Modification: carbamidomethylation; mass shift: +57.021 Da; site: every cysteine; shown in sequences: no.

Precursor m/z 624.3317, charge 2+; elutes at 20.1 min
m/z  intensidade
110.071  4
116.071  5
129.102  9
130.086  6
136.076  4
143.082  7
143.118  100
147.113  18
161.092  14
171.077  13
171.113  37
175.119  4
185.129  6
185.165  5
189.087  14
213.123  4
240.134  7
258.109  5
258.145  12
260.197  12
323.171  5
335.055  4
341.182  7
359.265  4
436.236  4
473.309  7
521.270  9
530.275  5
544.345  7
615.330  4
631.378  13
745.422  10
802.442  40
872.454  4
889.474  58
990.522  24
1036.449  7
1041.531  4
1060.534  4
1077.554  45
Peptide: GISTSGNSANVIK [99%]
Modifications: none
Chemical formula: C51H90N16O20
Share of listed intensity explained: 87%
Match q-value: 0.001
Residues whose order the peaks leave open: G1-I2
Annotated peaks:
a2	143.118
y9	889.474
y11	1077.554
y8	802.442
b2	171.113
y10	990.522
y1	147.113
int(ST-CO)	161.092
int(ST)	189.087
int(ST-H2O)	171.077
y6	631.378
y2	260.197
b3	258.145
y7	745.422
y1-H2O	129.102
b3-H2O	240.134
b4-H2O	341.182
y5	544.345
y4	473.309
y1-NH3	130.086
y11-H2O²⁺	530.275
y9-H2O²⁺	436.236
y11-NH3	1060.534
y9-NH3	872.454
p-H2O²⁺	615.330
y3	359.265

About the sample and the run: Digested with trypsin. MS instrument: Orbitrap Exploris 480 | fragmentation: HCD.